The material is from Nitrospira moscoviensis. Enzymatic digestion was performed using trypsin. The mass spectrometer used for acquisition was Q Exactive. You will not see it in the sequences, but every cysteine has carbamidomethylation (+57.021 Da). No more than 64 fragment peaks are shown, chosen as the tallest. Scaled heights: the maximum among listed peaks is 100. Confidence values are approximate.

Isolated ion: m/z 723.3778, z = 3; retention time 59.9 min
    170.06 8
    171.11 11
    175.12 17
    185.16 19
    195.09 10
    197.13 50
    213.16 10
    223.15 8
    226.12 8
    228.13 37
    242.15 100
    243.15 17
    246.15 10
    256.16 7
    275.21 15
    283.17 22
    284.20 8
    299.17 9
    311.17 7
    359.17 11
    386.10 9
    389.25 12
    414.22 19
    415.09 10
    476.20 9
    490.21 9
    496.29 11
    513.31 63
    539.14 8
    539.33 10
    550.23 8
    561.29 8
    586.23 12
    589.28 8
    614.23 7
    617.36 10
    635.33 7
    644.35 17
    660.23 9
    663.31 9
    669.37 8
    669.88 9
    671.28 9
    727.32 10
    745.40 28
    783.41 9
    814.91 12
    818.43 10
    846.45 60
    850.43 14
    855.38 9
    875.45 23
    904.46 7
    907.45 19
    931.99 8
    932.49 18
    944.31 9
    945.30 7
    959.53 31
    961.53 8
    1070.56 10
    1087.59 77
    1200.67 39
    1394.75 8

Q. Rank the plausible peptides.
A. AAVLNASM[+15.9949]GHIQITTMPAVAR
Probability correct: 99%
Competing matches: none found

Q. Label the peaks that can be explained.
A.
m/z 171.11: internal AV
m/z 175.12: y1
m/z 185.16: internal VL-CO
m/z 195.09: internal GH
m/z 213.16: internal VL
m/z 228.13: internal LN
m/z 242.15: b3
m/z 246.15: y2
m/z 284.20: internal AVL
m/z 299.17: internal LNA
m/z 496.29: y5-NH3
m/z 513.31: y5
m/z 644.35: y6
m/z 669.37: y12^2+
m/z 669.88: y12^2+ 13C
m/z 745.40: y7
m/z 814.91: y15^2+
m/z 818.43: y16-CH4SO^2+
m/z 846.45: y8
m/z 850.43: y16^2+
m/z 875.45: y17-CH4SO^2+
m/z 904.46: b10-CH4SO
m/z 907.45: y17^2+
m/z 959.53: y9
m/z 1070.56: y10-NH3
m/z 1087.59: y10
m/z 1200.67: y11
m/z 1394.75: y13